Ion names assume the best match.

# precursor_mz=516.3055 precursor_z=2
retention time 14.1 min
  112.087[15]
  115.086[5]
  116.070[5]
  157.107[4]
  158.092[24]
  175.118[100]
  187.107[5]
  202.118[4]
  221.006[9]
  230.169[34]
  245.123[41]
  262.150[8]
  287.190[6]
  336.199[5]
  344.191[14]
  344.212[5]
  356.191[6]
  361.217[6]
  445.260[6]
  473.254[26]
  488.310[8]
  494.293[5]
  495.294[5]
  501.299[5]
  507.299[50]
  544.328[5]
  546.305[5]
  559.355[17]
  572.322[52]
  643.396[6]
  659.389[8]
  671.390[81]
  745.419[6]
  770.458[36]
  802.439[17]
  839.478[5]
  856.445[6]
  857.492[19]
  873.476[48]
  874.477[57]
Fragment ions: 112.087 immonium R-17 | 157.107 y1-18 | 158.092 y1-17 | 175.118 y1 | 187.107 internal VS | 230.169 intact tag | 245.123 y2-17 | 262.150 y2 | 287.190 b1 | 344.191 y3-17 | 344.212 b2 | 361.217 y3 | 445.260 a3 | 473.254 b3 | 507.299 precursor-18^2+ | 544.328 a4 | 559.355 y5 | 572.322 b4 | 643.396 a5 | 671.390 b5 | 745.419 y7 | 770.458 b6 | 839.478 b7-18 | 857.492 b7
Suggested sequence: [TMT6plex]-GGEVVVSR (secure, 99%)
Chemical formula: C41[13C]4H79N12[15N]O14
Theoretical neutral mass: 1030.5974 Da
Precursor error: -0.9 ppm
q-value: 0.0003
Protein match: L-seryl-tRNA(Sec) selenium transferase (selA, A0ABX6NFL0)
Position in protein: 168-175
Protein's organism: Oceanidesulfovibrio marinus
Order not shown by the fragments: none

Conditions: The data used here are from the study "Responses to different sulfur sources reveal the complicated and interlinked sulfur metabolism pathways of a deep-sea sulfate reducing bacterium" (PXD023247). Species of origin: Oceanidesulfovibrio marinus. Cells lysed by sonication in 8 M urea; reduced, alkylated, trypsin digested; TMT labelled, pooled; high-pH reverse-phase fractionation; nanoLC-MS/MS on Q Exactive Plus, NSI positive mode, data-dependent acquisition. Experimental condition: run type: fraction series; strain: CS1; material: cells. Proteins were digested with trypsin. Acquisition details: instrument Q Exactive Plus, fragmentation HCD.